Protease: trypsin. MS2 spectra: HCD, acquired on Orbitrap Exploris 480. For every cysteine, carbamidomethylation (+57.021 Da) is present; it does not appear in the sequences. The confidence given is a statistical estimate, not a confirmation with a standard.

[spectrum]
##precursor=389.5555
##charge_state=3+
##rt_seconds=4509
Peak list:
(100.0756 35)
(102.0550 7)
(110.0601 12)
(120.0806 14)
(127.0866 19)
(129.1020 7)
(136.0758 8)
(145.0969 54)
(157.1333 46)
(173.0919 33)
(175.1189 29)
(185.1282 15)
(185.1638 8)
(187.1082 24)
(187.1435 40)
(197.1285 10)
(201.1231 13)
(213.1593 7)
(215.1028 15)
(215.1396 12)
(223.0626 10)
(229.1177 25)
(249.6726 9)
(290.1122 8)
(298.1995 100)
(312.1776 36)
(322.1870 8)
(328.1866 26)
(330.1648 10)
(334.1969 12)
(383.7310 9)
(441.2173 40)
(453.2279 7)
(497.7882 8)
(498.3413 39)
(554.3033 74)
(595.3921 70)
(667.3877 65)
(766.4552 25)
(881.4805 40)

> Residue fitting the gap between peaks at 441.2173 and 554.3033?
The match is leucine or isoleucine (L/I): gap 113.0860, residue mass 113.0841.

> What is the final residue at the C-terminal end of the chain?
R, that is, arginine.

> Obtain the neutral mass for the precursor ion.
Evaluating 3 × (m/z − 1.00728) gives 1165.645 Da.

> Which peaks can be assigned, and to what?
y1 +R = 175.1189, y2 +H = 312.1776, y3 +E = 441.2173, y4 +L = 554.3033, y5 +L = 667.3877, y5²⁺ = 334.1969, y6 +V = 766.4552, y6²⁺ = 383.7310, y7 +D = 881.4805, y8²⁺ +L = 497.7882, b2 +AT = 173.0919, a2 = 145.0969, int(VL-CO) = 185.1638, int(DV-CO) = 187.1082, int(TL-CO) = 187.1435, int(TL-H2O) = 197.1285, int(LD-CO) = 201.1231, int(VL) = 213.1593, int(DV) = 215.1028, int(TL) = 215.1396, int(LD) = 229.1177, int(LDV) = 328.1866, int(TLD) = 330.1648, imm(E) = 102.0550

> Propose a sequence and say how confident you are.
ATLDVLLEHR (firm, 99%)

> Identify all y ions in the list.
y1, y2, y3, y4, y5, y6, y7 and y8.

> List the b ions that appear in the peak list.
b2.